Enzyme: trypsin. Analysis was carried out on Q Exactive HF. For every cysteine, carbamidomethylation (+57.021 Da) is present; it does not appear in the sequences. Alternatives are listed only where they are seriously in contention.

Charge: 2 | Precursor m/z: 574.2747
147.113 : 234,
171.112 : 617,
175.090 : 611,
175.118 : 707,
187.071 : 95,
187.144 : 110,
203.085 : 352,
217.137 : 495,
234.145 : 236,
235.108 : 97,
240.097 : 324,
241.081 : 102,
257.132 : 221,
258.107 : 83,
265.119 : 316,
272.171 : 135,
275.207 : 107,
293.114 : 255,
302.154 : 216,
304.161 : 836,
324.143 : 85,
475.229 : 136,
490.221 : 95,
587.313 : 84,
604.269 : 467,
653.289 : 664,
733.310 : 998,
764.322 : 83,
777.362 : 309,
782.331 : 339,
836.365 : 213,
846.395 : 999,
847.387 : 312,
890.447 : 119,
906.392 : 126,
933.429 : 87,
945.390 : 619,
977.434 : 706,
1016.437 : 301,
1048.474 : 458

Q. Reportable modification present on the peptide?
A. No modifications to list.

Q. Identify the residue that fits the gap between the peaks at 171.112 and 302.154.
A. Here the gap is 131.042, a match for methionine (M) with its residue mass of 131.040.

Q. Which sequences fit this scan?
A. VAMLEENGER 99%

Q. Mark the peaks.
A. 846.40 (y7+); 733.31 (y6+); 304.16 (y2+); 175.12 (y1+); 977.43 (y8+); 171.11 (b2+); 175.09 (AM-CO internal); 604.27 (y5+); 1048.47 (y9+); 203.09 (AM internal); 302.15 (b3+); 475.23 (y4+); 187.07 (GE internal)

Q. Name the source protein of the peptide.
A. NudC domain-containing protein 3 (NUDCD3, Q8IVD9), residues 226 to 235.

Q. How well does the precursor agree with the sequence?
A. By calculation the m/z is 574.2742, which means an error of +0.8 ppm.